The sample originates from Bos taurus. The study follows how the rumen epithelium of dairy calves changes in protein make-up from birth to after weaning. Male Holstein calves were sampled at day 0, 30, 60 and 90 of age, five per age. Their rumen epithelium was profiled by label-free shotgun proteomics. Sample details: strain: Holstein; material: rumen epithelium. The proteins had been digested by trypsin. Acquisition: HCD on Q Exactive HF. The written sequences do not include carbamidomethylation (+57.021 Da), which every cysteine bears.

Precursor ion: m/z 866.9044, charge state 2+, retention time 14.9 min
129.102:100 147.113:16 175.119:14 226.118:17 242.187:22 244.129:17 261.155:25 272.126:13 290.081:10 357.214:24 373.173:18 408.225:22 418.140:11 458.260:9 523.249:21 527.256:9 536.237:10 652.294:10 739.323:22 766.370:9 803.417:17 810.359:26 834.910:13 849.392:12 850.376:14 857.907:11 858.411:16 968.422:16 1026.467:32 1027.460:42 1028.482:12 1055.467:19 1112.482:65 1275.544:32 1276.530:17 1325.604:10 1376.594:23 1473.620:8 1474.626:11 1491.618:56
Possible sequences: {"IKDTYGSTQSEDFNK": "almost certain"}
Chemical formula: C74H113N19O29 | Backbone bonds with an ion: 13 of 14 | From protein: Laminin subunit alpha-3 (LAMA3, A0AAA9RWY8) | Protein positions: 2315-2329 | Observed mass: 1731.794 Da | Residues whose order the peaks leave open: T8-Q9
Fragment assignments:
129.102 100 y1-H2O
147.113 16 y1
175.119 14 ?
226.118 17 ?
242.187 22 b2
244.129 17 y2-NH3
261.155 25 y2
272.126 13 ?
290.081 10 ?
357.214 24 b3
373.173 18 ?
408.225 22 y3
418.140 11 ?
458.260 9 b4
523.249 21 y4
527.256 9 ?
536.237 10 ?
652.294 10 y5
739.323 22 y6
766.370 9 ?
803.417 17 ?
810.359 26 y14++
834.910 13 ?
849.392 12 b8-NH3
850.376 14 ?
857.907 11 prec-H2O++
858.411 16 prec-H2O++ isotope
968.422 16 y8
1026.467 32 ?
1027.460 42 ?
1028.482 12 ?
1055.467 19 y9
1112.482 65 y10
1275.544 32 y11
1276.530 17 ?
1325.604 10 ?
1376.594 23 y12
1473.620 8 y13-H2O
1474.626 11 y13-H2O isotope
1491.618 56 y13